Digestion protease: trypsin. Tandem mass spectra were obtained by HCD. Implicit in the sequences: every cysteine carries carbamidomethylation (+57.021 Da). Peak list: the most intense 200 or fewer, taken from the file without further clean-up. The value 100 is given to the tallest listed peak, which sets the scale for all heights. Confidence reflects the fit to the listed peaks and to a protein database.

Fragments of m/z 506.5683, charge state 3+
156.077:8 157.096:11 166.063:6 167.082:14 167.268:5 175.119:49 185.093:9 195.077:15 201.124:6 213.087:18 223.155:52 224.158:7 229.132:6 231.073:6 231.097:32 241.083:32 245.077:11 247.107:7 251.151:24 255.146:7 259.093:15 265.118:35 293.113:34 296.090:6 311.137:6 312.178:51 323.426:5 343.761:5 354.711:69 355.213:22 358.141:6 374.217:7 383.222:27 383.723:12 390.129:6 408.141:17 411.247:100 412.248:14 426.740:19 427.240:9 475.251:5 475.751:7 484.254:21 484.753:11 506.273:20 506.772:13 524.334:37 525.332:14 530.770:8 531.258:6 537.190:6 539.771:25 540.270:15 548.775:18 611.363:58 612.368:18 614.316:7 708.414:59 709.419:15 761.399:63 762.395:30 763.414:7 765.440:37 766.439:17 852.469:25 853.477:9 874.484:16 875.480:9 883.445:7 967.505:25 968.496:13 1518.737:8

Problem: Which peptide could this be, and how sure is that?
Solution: EEYEDSGPSIVHR (very high)

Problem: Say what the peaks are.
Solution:
m/z 411.247: y3
m/z 354.711: y6^2
m/z 708.414: y6
m/z 611.363: y5
m/z 312.178: y2
m/z 175.119: y1
m/z 524.334: y4
m/z 765.440: y7
m/z 265.118: EY-CO internal
m/z 293.113: EY internal
m/z 241.083: b2-H2O
m/z 231.097: a2
m/z 383.222: y7^2
m/z 852.469: y8
m/z 539.771: y10-H2O^2
m/z 967.505: y9
m/z 355.213: y6^2 13C
m/z 484.254: y9^2
m/z 426.740: y8^2
m/z 612.368: y5 13C
m/z 548.775: y10^2
m/z 766.439: y7 13C
m/z 408.141: YED internal
m/z 709.419: y6 13C
m/z 259.093: b2
m/z 540.270: y10-H2O^2 13C
m/z 167.082: PS-H2O internal
m/z 525.332: y4 13C
m/z 412.248: y3 13C
m/z 383.723: y7^2 13C
m/z 245.077: ED internal
m/z 484.753: y9^2 13C
m/z 157.096: PS-CO internal
m/z 853.477: y8 13C
m/z 427.240: y8^2 13C
m/z 185.093: PS internal
m/z 374.217: y7-H2O^2
m/z 201.124: SI internal
m/z 390.129: YED-H2O internal
m/z 475.251: y9-H2O^2

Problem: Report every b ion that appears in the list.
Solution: b2.

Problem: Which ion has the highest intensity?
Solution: m/z 411.247 is due to y3, that is, the last 3 residues (VHR), charge 1+.

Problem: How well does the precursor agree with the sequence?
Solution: Error +2.4 ppm vs. calculated m/z 506.5671.